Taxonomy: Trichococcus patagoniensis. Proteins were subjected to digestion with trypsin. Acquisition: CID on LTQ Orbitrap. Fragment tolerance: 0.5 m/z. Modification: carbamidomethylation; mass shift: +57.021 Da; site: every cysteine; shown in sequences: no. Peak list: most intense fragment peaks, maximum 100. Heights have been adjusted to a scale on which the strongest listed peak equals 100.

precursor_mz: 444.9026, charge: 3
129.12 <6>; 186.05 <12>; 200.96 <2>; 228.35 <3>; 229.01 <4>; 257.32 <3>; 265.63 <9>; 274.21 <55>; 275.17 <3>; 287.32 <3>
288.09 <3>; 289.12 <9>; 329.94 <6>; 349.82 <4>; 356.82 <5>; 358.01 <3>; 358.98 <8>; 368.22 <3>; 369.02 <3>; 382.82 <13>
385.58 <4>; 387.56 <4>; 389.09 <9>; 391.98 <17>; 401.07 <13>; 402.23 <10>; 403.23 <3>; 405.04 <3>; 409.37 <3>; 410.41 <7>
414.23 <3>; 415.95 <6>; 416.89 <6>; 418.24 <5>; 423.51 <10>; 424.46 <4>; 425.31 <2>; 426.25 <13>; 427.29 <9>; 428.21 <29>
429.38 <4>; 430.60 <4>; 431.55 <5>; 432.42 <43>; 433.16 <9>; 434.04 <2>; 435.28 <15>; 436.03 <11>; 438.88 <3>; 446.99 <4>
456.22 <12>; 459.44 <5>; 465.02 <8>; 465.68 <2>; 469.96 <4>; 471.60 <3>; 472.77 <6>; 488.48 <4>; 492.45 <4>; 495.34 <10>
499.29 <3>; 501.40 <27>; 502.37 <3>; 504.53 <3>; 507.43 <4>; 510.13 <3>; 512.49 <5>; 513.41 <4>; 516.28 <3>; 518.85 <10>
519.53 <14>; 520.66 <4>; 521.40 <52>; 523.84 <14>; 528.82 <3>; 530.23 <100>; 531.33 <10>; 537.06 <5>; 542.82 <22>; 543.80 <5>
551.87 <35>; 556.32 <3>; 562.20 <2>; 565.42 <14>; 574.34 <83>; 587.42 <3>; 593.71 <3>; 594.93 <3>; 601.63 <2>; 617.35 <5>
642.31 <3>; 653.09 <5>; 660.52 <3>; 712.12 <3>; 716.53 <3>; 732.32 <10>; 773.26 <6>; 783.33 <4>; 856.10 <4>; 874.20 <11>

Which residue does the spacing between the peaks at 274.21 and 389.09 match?
The interval measures 114.88 and matches aspartate (D), residue mass 115.03.

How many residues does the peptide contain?
A total of 11 residues.

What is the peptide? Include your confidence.
GKTWKDEVDVR
Certainty: 99%

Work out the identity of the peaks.
274.21 → y2+
389.09 → y3+
617.35 → y5+
732.32 → y6+
523.84 → y8++
574.34 → y9++
426.25 → y10+++
186.05 → b2+
287.32 → b3+
423.51 → b7++
530.23 → b9++
565.42 → y9-H2O++
456.22 → b4-NH3+
521.40 → b9-H2O++

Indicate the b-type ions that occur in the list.
b2, b3, b7 and b9.